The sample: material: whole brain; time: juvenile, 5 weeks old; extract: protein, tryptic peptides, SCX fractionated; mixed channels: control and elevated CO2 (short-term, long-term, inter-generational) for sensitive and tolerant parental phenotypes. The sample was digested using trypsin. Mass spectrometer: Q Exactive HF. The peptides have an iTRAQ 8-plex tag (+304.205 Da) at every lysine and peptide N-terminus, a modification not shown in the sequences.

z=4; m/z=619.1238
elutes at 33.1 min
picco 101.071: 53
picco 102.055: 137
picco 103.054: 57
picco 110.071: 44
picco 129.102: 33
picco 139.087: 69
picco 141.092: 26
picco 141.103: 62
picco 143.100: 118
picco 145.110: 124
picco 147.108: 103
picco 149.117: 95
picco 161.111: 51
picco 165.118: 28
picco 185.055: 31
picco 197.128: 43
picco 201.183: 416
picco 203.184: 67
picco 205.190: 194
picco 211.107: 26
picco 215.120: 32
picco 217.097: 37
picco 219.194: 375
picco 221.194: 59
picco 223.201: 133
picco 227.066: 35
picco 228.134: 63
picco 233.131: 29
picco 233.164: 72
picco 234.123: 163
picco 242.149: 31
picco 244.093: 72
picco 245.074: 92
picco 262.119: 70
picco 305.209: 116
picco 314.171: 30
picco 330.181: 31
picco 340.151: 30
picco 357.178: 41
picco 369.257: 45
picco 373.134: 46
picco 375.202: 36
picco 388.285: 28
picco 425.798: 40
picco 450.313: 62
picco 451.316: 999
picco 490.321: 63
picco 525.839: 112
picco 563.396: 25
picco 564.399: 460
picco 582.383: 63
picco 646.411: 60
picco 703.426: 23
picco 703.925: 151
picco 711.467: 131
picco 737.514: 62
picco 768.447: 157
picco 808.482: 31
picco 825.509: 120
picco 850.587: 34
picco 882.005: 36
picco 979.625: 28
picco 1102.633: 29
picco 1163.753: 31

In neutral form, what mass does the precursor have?
Multiplying (m/z − 1.00728) by 4 gives a neutral mass of 2472.466 Da.

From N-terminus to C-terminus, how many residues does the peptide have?
A total of 13 residues.

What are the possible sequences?
KIEALQDEINFLK
How sure: 0.99
Could also be: n/a

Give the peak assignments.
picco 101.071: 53 immonium Q
picco 102.055: 137 immonium E
picco 103.054: 57 n/a
picco 110.071: 44 n/a
picco 129.102: 33 n/a
picco 139.087: 69 n/a
picco 141.092: 26 n/a
picco 141.103: 62 n/a
picco 143.100: 118 n/a
picco 145.110: 124 n/a
picco 147.108: 103 n/a
picco 149.117: 95 n/a
picco 161.111: 51 n/a
picco 165.118: 28 n/a
picco 185.055: 31 n/a
picco 197.128: 43 n/a
picco 201.183: 416 n/a
picco 203.184: 67 n/a
picco 205.190: 194 n/a
picco 211.107: 26 n/a
picco 215.120: 32 n/a
picco 217.097: 37 n/a
picco 219.194: 375 n/a
picco 221.194: 59 n/a
picco 223.201: 133 n/a
picco 227.066: 35 internal-DE-H2O
picco 228.134: 63 internal-IN
picco 233.131: 29 n/a
picco 233.164: 72 n/a
picco 234.123: 163 internal-NF-CO
picco 242.149: 31 internal-LQ
picco 244.093: 72 internal-QD
picco 245.074: 92 internal-DE
picco 262.119: 70 internal-NF
picco 305.209: 116 cleaved tag
picco 314.171: 30 internal-IEA
picco 330.181: 31 n/a
picco 340.151: 30 n/a
picco 357.178: 41 n/a
picco 369.257: 45 b1²⁺
picco 373.134: 46 internal-QDE
picco 375.202: 36 internal-INF
picco 388.285: 28 n/a
picco 425.798: 40 b2²⁺
picco 450.313: 62 n/a
picco 451.316: 999 y1
picco 490.321: 63 b3²⁺
picco 525.839: 112 b4²⁺
picco 563.396: 25 n/a
picco 564.399: 460 y2
picco 582.383: 63 b5²⁺
picco 646.411: 60 b6²⁺
picco 703.426: 23 n/a
picco 703.925: 151 b7²⁺
picco 711.467: 131 y3
picco 737.514: 62 b1
picco 768.447: 157 b8²⁺
picco 808.482: 31 y4-NH3
picco 825.509: 120 y4
picco 850.587: 34 b2
picco 882.005: 36 b10²⁺
picco 979.625: 28 b3
picco 1102.633: 29 n/a
picco 1163.753: 31 b5

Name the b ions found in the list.
b1, b2, b3, b4, b5, b6, b7, b8 and b10.

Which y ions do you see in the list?
y1, y2, y3 and y4.

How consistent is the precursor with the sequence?
Taking 619.1253 as the calculated m/z, the error equals -2.4 ppm.